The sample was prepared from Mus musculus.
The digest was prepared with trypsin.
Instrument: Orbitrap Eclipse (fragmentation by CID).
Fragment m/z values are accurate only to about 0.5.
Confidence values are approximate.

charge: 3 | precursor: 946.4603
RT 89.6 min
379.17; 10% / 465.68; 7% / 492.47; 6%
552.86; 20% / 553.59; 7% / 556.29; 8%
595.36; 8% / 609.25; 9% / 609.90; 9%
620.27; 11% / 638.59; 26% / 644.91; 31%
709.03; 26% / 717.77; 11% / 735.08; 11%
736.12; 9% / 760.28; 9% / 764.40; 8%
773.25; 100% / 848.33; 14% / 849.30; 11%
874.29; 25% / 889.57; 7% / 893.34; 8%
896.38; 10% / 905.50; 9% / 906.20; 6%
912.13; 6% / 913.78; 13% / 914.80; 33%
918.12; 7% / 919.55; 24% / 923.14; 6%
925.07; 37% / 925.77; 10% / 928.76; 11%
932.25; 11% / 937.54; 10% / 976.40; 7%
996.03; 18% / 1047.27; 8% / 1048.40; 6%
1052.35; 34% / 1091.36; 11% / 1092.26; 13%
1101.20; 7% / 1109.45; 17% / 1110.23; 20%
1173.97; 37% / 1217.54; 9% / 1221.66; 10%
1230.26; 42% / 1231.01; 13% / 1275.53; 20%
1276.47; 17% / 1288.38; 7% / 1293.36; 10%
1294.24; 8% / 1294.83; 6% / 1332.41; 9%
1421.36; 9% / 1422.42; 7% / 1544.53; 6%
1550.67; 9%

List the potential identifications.
[TMT6plex]-YTEHSTVGLAQQW[Oxidation]DQLDQLGM[Oxidation]R
Match confidence: fairly high

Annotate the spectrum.
379.17 (y3 +GM[Oxidation]R), 620.27 (y5 +QL), 735.08 (y6 +D), 848.33 (y7 +L), 976.40 (y8 +Q), 1091.36 (y9 +D), 1293.36 (y10 +W[Oxidation]), 896.38 (y15++), 760.28 (b4), 1047.27 (b7 +STV), 552.86 (b8++ +G), 1217.54 (b9 +L), 609.25 (b9++), 1288.38 (b10 +A), 644.91 (b10++), 709.03 (b11++ +Q), 1544.53 (b12 +Q), 773.25 (b12++), 874.29 (b13++ +W[Oxidation]), 1052.35 (b16++ +DQL), 1109.45 (b17++ +D), 1173.97 (b18++ +Q), 1230.26 (b19++ +L), 1332.41 (b21++ +GM[Oxidation]), 1275.53 (y10-H2O), 595.36 (a3), 1048.40 (b7 13C), 1276.47 (y10-H2O 13C), 1294.24 (y10 13C)

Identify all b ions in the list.
b4, b7, b8, b9, b10, b11, b12, b13, b16, b17, b18, b19 and b21.

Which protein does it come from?
Spectrin alpha chain, non-erythrocytic 1 (Sptan1, P16546), residues 2282 to 2303.

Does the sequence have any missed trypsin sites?
None were missed.